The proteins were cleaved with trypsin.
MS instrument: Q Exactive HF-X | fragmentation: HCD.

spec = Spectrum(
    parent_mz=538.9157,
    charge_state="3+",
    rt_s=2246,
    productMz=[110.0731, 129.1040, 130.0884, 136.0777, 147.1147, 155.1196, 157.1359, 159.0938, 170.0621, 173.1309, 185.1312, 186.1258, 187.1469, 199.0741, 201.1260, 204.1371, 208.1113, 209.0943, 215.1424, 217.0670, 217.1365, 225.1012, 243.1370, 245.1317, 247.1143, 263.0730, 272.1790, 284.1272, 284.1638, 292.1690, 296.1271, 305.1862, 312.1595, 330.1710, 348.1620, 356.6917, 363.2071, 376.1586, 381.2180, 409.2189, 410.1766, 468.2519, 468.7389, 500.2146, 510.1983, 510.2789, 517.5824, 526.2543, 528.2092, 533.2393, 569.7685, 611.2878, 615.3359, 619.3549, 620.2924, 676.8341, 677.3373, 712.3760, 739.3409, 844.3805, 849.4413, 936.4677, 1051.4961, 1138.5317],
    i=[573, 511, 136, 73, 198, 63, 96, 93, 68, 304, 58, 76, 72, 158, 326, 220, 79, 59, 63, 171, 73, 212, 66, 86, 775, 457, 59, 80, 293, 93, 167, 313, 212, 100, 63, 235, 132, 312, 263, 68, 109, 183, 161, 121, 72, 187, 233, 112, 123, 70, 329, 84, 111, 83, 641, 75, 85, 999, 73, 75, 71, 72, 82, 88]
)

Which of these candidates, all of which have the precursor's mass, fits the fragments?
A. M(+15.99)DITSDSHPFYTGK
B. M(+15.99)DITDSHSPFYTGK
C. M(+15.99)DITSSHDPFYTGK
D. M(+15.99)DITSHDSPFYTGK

Answer: A

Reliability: high
Fragment annotation: 147.1147 y1, 204.1371 y2, 305.1862 y3, 468.2519 y4, 712.3760 y6, 356.6917 y6 2+, 849.4413 y7, 936.4677 y8, 468.7389 y8 2+, 1051.4961 y9, 526.2543 y9 2+, 1138.5317 y10, 569.7685 y10 2+, 620.2924 y11 2+, 676.8341 y12 2+, 263.0730 b2, 376.1586 b3, 129.1040 y1-H2O, 130.0884 y1-NH3, 186.1258 y2-H2O, 611.2878 y11-H2O 2+, 199.0741 b2-CH4SO, 312.1595 b3-CH4SO, 348.1620 a3, 517.5824 prec-CH4SO 3+, 533.2393 prec-NH3 3+, 187.1469 IT-CO internal, 215.1424 IT internal, 217.1365 PF-CO internal, 225.1012 SH internal, 245.1317 PF internal, 330.1710 DIT internal, 110.0731 imm(H), 136.0777 imm(Y), 677.3373 y12 2+ 13C